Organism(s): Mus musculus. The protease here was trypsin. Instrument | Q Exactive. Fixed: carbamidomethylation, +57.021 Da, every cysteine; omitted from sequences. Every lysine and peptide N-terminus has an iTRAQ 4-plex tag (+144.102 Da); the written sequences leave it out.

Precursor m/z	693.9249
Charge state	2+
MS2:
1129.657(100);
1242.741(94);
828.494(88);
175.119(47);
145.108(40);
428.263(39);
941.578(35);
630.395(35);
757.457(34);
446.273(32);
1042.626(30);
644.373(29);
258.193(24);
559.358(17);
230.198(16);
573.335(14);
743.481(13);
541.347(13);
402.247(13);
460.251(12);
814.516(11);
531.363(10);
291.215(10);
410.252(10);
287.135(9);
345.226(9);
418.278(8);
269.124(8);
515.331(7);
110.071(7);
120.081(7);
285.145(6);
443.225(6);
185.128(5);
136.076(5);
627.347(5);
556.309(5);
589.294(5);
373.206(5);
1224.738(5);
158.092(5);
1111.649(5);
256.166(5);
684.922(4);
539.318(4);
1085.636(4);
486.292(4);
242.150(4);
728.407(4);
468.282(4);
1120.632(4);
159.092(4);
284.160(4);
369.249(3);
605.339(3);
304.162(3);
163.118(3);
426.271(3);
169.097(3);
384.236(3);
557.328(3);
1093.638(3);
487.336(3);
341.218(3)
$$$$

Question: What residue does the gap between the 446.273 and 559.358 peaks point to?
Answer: The interval measures 113.085 and matches leucine or isoleucine (L/I), residue mass 113.084.

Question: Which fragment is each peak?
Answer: 175.119 (y1 +R), 304.162 (y2 +E), 460.251 (y4 +GV), 573.335 (y5 +L), 644.373 (y6 +A), 757.457 (y7 +L), 828.494 (y8 +A), 941.578 (y9 +I), 1042.626 (y10 +T), 1129.657 (y11 +S), 258.193 (b1 +L), 345.226 (b2 +S), 446.273 (b3 +T), 559.358 (b4 +I), 630.395 (b5 +A), 743.481 (b6 +L), 814.516 (b7 +A), 158.092 (y1-NH3), 287.135 (y2-NH3), 443.225 (y4-NH3), 556.309 (y5-NH3), 627.347 (y6-NH3), 1111.649 (y11-H2O), 428.263 (b3-H2O), 541.347 (b4-H2O), 230.198 (a1), 418.278 (a3), 531.363 (a4), 684.922 (parent-H2O^2), 185.128 (internal-IA), 242.150 (internal-ALG), 256.166 (internal-ALA), 341.218 (internal-ALGV), 369.249 (internal-IALA), 373.206 (internal-STIA), 145.108 (cleaved tag)

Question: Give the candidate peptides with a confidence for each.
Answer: LSTIALALGVER (99%)

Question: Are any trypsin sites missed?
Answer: Zero.